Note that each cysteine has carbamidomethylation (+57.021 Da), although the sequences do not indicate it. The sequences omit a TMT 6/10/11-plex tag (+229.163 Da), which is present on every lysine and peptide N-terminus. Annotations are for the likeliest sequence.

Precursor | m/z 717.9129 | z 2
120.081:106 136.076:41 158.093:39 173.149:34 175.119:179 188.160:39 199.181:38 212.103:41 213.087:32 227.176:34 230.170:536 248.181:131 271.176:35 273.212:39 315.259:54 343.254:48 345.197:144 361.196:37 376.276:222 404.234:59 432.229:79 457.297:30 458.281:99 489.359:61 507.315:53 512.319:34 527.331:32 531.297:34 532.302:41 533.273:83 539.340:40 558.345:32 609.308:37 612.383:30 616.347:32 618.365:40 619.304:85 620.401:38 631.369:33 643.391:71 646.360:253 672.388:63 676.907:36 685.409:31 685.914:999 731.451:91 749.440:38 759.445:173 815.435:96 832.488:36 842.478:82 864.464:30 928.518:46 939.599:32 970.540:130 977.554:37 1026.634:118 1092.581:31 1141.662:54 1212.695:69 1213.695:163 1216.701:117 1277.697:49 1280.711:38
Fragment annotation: 376.276 is y(1) +K | 507.315 is y(2) +M | 620.401 is y(3) +L | 749.440 is y(4) +E | 864.464 is y(5) +D | 977.554 is y(6) +L | 1092.581 is y(7) +D | 343.254 is b(1) +I | 458.281 is b(2) +D | 815.435 is b(5) +LDE | 928.518 is b(6) +L | 315.259 is a(1) | 230.170 is cleaved tag
Peptide candidates:
* IDLDELMK [fairly confident]
Molecular formula: C58[13C]8H113N11[15N]2O19S | Theoretical neutral mass: 1433.8205 Da | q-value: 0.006 | From protein: Cotranscriptional regulator ARB2A (ARB2A, Q8WUF8) | Location: 41-48 | Order not fixed by the main ion series: none

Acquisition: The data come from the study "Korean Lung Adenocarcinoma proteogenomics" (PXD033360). In terms of species, the sample is from Homo sapiens. Sample details: material: lung tissue; clinical group: never-smoker lung adenocarcinoma without EGFR or ALK alteration; extract: tryptic peptides, high-pH reversed-phase fraction, global proteome; fraction: 20. The proteins had been digested by trypsin. Spectra from Q Exactive, fragmentation method HCD.